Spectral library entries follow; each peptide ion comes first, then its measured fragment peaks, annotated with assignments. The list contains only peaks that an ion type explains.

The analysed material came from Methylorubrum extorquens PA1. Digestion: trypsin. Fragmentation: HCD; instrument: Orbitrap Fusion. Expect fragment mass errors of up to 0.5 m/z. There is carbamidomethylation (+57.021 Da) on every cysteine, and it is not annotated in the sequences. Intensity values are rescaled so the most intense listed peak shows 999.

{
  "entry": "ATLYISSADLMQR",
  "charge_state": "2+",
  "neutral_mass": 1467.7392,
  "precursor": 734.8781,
  "peak_mz": [136.10,155.09,175.17,268.14,286.12,303.15,421.26,431.25,449.23,547.31,631.39,662.37,725.67,820.58,821.73,890.54,907.49,908.56,1020.62,1021.51,1183.66],
  "i": [185,65,71,387,112,75,160,59,109,270,57,239,770,165,64,59,999,181,259,87,195],
  "ion": ["imm(Y)","b2-H2O","y1","b3-H2O","b3","y2","a4","b4-H2O","b4","y4","b6-H2O","y5","parent-H2O²⁺","y7","y7+i","y8-NH3","y8","y8+i","y9","y9+i","y10"]
}
Confidence: 99%

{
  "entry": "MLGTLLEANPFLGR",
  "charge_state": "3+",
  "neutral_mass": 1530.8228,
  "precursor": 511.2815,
  "peak_mz": [120.18,175.11,217.15,232.09,245.08,295.37,345.24,385.19,492.22,498.31,589.33,590.42,703.43,774.53,775.45],
  "i": [131,278,539,109,251,735,258,109,244,191,999,439,122,165,76],
  "ion": ["imm(F)","y1","a2","y2","b2","y5²⁺","y3","b4-H2O","y4","b5-H2O","y5","y5+i","y6","y7","y7+i"]
}
Confidence: 99%

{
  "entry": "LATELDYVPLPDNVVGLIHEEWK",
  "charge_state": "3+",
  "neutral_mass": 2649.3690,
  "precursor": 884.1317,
  "peak_mz": [136.20,185.17,268.20,286.18,333.21,415.30,591.39,728.59,768.59,825.43,864.93,873.39,922.94,1011.59,1012.67,1062.39,1110.60,1111.75,1535.84],
  "i": [61,106,70,69,77,81,113,122,999,150,183,233,199,204,160,70,264,117,72],
  "ion": ["imm(Y)","b2","b3-H2O","b3","y2","b4","y4","y5","y13²⁺","y14²⁺","y15-H2O²⁺ or y15-NH3²⁺","y15²⁺","y16²⁺","y8","y8+i","y18²⁺","y9","y9+i","y13"]
}
Confidence: 99%

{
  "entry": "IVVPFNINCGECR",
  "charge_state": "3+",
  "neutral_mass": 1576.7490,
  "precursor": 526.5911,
  "peak_mz": [120.20,175.22,185.10,213.17,335.03,464.15,670.57,671.45,681.41,795.32],
  "i": [876,352,647,999,429,377,403,227,614,316],
  "ion": ["imm(F)","y1","a2","b2","y2","y3","b6","b6+i","y5","y6"]
}
Confidence: 99%